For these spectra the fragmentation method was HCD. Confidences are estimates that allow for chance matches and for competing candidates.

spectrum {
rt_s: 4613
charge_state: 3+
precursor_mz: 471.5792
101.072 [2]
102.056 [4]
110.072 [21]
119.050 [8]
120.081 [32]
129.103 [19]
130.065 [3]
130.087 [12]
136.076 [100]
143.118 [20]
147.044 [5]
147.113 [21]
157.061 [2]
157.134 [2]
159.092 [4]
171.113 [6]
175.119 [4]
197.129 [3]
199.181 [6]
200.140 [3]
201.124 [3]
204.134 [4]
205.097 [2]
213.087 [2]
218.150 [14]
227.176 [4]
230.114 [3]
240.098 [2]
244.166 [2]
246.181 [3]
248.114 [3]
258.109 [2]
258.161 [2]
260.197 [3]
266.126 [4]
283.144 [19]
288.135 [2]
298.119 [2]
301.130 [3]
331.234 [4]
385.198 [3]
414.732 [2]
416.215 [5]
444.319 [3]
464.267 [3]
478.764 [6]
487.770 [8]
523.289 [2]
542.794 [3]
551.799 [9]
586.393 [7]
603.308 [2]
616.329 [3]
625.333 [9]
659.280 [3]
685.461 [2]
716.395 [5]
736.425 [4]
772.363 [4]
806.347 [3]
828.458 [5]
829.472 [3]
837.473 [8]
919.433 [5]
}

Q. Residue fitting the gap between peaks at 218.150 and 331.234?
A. With a residue mass of 113.084, leucine or isoleucine (L/I) matches the gap of 113.084.

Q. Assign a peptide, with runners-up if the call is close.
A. YFGAHTYELLAK
ID confidence: 99%

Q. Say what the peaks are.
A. 102.06 E immonium | 110.07 H immonium | 120.08 F immonium | 129.10 y1-H2O | 130.09 y1-NH3 | 136.08 Y immonium | 147.11 y1 | 199.18 internal LL-CO | 200.14 y2-H2O | 201.12 y2-NH3 | 205.10 internal FG | 218.15 y2 | 227.18 internal LL | 266.13 internal GAH | 283.14 a2 | 331.23 y3 | 444.32 y4 | 478.76 y8-H2O 2+ | 487.77 y8 2+ | 523.29 y9 2+ | 542.79 y10-H2O 2+ | 551.80 y10 2+ | 616.33 y11-H2O 2+ | 625.33 y11 2+ | 736.43 y6 | 837.47 y7

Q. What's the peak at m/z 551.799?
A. The peak at m/z 551.799 is assigned to y10 2+, which represents the last 10 residues (GAHTYELLAK), charge 2+.

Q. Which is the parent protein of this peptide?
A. 6-phosphogluconate dehydrogenase, decarboxylating (PGD, P52209), residues 449 to 460.